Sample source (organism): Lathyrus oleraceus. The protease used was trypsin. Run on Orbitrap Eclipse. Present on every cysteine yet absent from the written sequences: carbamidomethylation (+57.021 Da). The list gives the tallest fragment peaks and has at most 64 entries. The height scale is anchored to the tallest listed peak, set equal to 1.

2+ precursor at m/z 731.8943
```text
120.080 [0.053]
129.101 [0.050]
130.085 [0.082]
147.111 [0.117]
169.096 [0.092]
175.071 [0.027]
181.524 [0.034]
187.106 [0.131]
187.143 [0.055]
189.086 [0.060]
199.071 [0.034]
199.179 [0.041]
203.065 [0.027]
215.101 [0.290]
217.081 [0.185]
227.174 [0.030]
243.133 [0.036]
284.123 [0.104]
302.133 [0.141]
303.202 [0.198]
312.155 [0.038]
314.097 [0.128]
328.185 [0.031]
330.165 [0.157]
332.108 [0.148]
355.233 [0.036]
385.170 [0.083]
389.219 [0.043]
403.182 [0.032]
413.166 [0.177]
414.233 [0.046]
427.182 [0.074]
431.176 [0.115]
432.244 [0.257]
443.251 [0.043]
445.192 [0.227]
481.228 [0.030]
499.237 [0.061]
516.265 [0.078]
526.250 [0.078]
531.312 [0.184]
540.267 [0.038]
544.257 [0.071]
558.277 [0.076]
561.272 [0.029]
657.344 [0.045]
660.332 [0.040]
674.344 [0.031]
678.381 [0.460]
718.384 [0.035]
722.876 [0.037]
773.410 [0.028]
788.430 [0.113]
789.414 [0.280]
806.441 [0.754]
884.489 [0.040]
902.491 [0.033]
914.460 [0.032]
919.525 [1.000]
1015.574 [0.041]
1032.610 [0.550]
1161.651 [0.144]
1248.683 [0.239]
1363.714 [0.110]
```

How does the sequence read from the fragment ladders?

Precursor m/z 731.8943, charge 2+, neutral mass 1461.774 Da.

Here is the y series, read from the C-terminus and starting from water plus a proton (19.018):
y1 147.111: +128.093 = K
y? 303.202: +156.091 = a gap that may be R, or G + V (this step gives no order)
y? 432.244: +129.042 = E
y? 531.312: +99.068 = V
y? 678.381: +147.069 = F
y? 806.441: +128.060 = Q
y? 919.525: +113.084 = L/I
y? 1032.610: +113.085 = L/I
y? 1161.651: +129.041 = E
y? 1248.683: +87.032 = S
y? 1363.714: +115.031 = D
Whole peptide (MH+) minus the last y ion: 99.07 = V

Starting from a proton (1.007), the b series reads from the N-terminus:
b2 215.101: +214.094 = a gap that may be D + V (this step gives no order)
b3 302.133: +87.032 = S
b4 431.176: +129.043 = E
b5 544.257: +113.081 = L/I
b6 657.344: +113.087 = L/I

Together the steps give VDSELLQFVE[156.091 Da]K, with each open stretch written as its mass. L is written for L/I.

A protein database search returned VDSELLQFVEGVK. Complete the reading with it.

Gap 156.091 -> GV (156.090)
The peptide's calculated mass is 1461.772 Da.

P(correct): 99%
Peaks accounted for: 919.525 [y8], 806.441 [y7], 1032.610 [y9], 678.381 [y6], 215.101 [b2], 789.414 [y7-NH3], 432.244 [y4], 1248.683 [y11], 445.192 [DSEL internal], 303.202 [y3], 217.081 [SE internal], 531.312 [y5], 413.166 [b4-H2O], 330.165 [SEL internal], 332.108 [DSE internal], 1161.651 [y10], 302.133 [b3], 187.106 [a2], 314.097 [DSE-H2O internal], 147.111 [y1], 431.176 [b4], 788.430 [y7-H2O], 1363.714 [y12], 284.123 [b3-H2O], 130.085 [y1-NH3], 516.265 [a5], 526.250 [b5-H2O], 544.257 [b5], 189.086 [SE-CO internal], 120.080 [Imm-F], 129.101 [y1-H2O], 414.233 [y4-H2O], 657.344 [b6], 389.219 [LQF internal], 443.251 [SELL internal], 1015.574 [y9-NH3], 199.179 [LL-CO internal], 312.155 [SEL-H2O internal], 722.876 [precursor-H2O++], 243.133 [EL internal], 355.233 [LLQ internal], 199.071 [SE-H2O internal], 902.491 [y8-NH3], 914.460 [b8-H2O], 403.182 [a4], 227.174 [LL internal], 203.065 [DS internal], 175.071 [DS-CO internal]